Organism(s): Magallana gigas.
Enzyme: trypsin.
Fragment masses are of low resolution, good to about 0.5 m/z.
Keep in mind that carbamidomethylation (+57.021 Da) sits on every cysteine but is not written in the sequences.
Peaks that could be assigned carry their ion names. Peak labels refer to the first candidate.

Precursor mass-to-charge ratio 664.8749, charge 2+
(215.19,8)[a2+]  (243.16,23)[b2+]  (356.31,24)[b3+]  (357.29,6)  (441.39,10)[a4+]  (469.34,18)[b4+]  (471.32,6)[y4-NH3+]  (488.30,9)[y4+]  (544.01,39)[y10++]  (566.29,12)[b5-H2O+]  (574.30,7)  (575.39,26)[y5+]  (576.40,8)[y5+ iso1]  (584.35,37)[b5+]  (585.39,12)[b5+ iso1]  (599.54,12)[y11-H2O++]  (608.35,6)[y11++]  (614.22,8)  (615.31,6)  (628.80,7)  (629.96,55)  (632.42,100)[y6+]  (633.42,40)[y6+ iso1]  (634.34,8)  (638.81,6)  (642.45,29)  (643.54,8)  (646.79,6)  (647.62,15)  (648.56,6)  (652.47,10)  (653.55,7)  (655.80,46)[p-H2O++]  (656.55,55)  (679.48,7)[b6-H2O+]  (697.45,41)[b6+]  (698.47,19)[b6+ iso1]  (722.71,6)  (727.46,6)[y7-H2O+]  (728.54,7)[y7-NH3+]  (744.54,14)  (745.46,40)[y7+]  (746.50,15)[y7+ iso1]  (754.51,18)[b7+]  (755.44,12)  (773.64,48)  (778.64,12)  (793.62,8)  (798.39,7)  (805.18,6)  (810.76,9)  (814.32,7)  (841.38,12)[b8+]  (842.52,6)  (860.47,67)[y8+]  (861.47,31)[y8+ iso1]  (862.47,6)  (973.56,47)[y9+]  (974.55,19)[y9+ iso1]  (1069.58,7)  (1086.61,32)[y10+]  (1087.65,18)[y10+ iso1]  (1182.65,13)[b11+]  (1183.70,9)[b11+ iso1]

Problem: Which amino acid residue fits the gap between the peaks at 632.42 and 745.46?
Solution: Observed difference: 113.04. Matching residue: leucine or isoleucine (L/I). Residue mass: 113.08.

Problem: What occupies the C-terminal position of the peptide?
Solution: Lysine (K)

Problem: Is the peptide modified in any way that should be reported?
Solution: Negative.

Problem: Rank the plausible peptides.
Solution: LEILDLGSNNIK (99%)

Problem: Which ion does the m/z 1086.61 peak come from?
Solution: Peak at m/z 1086.61, assigned y10+: the last 10 residues (ILDLGSNNIK), charge 1+.